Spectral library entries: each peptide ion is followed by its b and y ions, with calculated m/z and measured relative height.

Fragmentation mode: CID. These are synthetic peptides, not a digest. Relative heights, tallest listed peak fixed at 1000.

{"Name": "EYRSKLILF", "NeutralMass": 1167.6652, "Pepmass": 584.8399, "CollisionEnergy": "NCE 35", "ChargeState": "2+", "peaks": [[502.300,1000,"b8^2+"],[890.509,791,"b7"],[520.319,693,"y8^2+"],[279.170,403,"y2"],[777.425,290,"b6"],[445.758,194,"b7^2+"],[664.341,129,"b5"],[1003.594,129,"b8"],[449.214,81,"b3"],[389.216,65,"b6^2+"],[536.246,65,"b4"],[505.338,48,"y4"],[166.086,32,"y1"],[268.627,32,"b4^2+"],[392.254,32,"y3"],[876.567,32,"y7"],[1039.630,32,"y8"],[633.433,16,"y5"],[720.465,16,"y6"]]}

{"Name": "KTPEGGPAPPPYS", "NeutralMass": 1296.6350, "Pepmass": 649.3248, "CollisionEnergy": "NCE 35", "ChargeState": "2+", "peaks": [[560.271,1000,"y5"],[738.378,920,"b8"],[596.803,450,"b12^2+"],[631.309,290,"y6"],[463.219,180,"y4"],[835.431,140,"b9"],[1068.500,130,"y11"],[932.484,110,"b10"],[515.272,90,"b11^2+"],[366.166,70,"y3"],[842.404,50,"y9"],[456.245,40,"b4"],[466.745,40,"b10^2+"],[570.288,40,"b6"],[785.383,30,"y8"],[230.150,20,"b2"],[513.267,20,"b5"],[728.361,20,"y7"]]}

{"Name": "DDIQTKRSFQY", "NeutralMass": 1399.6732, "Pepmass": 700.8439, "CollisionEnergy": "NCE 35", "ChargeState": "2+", "peaks": [[585.817,1000,"y9^2+"],[643.330,420,"y10^2+"],[929.484,260,"y7"],[610.307,140,"b10^2+"],[828.436,120,"y6"],[1091.548,110,"b9"],[1057.542,90,"y8"],[857.448,70,"b7"],[344.145,50,"b3"],[529.275,50,"y8^2+"],[472.743,30,"b8^2+"],[573.251,30,"b5"],[944.480,30,"b8"],[310.140,20,"y2"],[465.246,20,"y7^2+"],[544.240,20,"y4"],[429.227,10,"b7^2+"],[457.208,10,"y3"],[472.204,10,"b4"],[546.278,10,"b9^2+"]]}

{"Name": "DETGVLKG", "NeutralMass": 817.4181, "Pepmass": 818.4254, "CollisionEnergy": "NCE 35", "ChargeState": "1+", "peaks": [[502.214,1000,"b5"],[703.398,970,"y7"],[574.356,950,"y6"],[615.298,830,"b6"],[317.218,390,"y3"],[403.146,270,"b4"],[346.124,120,"b3"],[473.308,120,"y5"],[245.077,70,"b2"],[743.393,70,"b7"],[416.287,60,"y4"]]}